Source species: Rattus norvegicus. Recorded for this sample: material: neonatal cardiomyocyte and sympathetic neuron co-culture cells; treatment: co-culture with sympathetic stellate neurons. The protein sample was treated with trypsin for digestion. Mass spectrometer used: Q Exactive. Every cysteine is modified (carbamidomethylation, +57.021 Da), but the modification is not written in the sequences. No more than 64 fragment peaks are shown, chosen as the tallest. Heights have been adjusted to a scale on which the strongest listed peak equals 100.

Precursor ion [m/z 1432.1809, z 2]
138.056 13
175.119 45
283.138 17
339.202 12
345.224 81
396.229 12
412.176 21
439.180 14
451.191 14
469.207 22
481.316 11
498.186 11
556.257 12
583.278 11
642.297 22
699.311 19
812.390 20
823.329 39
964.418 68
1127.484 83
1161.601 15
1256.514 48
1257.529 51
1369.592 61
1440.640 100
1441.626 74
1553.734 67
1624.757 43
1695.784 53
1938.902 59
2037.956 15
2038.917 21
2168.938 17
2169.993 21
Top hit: ILGPGAGEMVNEAALALEYGASCEDVAR (fairly high)
Elemental formula: C121H195N33O43S2 | Share of listed intensity explained: 62% | Cleavages seen: 12 of 27 | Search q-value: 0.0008 | Protein match: Dihydrolipoyl dehydrogenase, mitochondrial (Dld, Q6P6R2) | Residues: 455-482 | Species: Rattus norvegicus | Precursor neutral mass: 2862.347 Da
Matched peaks: 175.119 (y1), 283.138 (internal-GPGA), 345.224 (y3), 964.418 (y9), 1127.484 (y10), 1256.514 (y11), 1369.592 (y12), 1440.640 (y13), 1553.734 (y14), 1624.757 (y15), 1695.784 (y16), 1938.902 (y18), 2037.956 (y19)